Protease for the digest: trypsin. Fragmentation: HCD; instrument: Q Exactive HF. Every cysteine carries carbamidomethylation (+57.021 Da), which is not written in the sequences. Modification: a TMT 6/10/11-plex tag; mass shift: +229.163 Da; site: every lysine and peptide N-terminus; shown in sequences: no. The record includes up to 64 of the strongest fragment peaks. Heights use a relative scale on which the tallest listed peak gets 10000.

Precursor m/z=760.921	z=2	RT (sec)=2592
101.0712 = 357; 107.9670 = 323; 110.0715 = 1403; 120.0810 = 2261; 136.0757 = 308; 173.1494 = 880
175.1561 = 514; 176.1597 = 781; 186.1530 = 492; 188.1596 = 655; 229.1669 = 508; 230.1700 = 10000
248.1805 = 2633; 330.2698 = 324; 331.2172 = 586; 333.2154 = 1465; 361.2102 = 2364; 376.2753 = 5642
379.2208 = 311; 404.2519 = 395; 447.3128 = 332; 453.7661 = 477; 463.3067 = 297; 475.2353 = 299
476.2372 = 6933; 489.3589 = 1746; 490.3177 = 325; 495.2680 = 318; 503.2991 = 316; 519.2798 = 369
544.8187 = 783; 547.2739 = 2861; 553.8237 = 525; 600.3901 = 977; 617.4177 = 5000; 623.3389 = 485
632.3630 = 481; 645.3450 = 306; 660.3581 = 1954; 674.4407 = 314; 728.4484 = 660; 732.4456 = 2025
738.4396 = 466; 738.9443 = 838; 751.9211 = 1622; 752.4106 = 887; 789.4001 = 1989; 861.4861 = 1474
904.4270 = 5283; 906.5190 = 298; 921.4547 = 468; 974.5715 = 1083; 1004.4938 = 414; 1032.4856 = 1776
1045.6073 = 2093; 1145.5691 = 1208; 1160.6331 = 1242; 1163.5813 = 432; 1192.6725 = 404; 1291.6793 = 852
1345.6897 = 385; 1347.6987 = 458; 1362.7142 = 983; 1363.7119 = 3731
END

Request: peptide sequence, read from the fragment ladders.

Precursor m/z = 760.921, charge = 2+, neutral mass = 1519.827 Da.

In the y series, reading runs from the C-terminus and begins at water plus a proton (19.018):
y1 376.2753: +357.2575 = K(+229.16)
y2 489.3589: +113.0836 = L/I
y3 617.4177: +128.0588 = Q
y4 732.4456: +115.0279 = possibly D
y5 861.4861: +129.0405 = E
y6 974.5715: +113.0854 = L/I
y7 1045.6073: +71.0358 = A
y8 1160.6331: +115.0258 = D
From the last y ion to the intact peptide (MH+): 360.20 = M with the terminal +229.16

b ions read from the N-terminal end; the starting point is a proton (1.007):
b1 361.2102: +360.2029 = M with the terminal +229.16
b2 476.2372: +115.0270 = D
b3 547.2739: +71.0367 = A
b4 660.3581: +113.0842 = L/I
b5 789.4001: +129.0420 = E
b6 904.4270: +115.0269 = possibly D
b7 1032.4856: +128.0586 = Q
b8 1145.5691: +113.0835 = L/I
Gap from the last b ion to MH+ - H2O: 357.26 = K(+229.16)

Reading, N- to C-terminus: MDALE(115.0269 Da)QLK (unresolved stretches are given as masses). Each L may be isoleucine.

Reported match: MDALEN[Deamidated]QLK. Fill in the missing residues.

115.0269: N[Deamidated], 115.027 by calculation
The whole peptide comes to 1519.832 Da, against 1519.827 measured.

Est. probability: 0.99
Peak identities: 376.2753 -> y1, 489.3589 -> y2, 617.4177 -> y3, 732.4456 -> y4, 861.4861 -> y5, 974.5715 -> y6, 1045.6073 -> y7, 1160.6331 -> y8, 361.2102 -> b1, 476.2372 -> b2, 547.2739 -> b3, 660.3581 -> b4, 789.4001 -> b5, 904.4270 -> b6, 1032.4856 -> b7, 1145.5691 -> b8, 600.3901 -> y3-NH3, 333.2154 -> a1, 519.2798 -> a3, 632.3630 -> a4, 1004.4938 -> a7, 751.9211 -> precursor-H2O++, 752.4106 -> precursor-NH3++, 101.0712 -> imm. Q, 230.1700 -> tag ion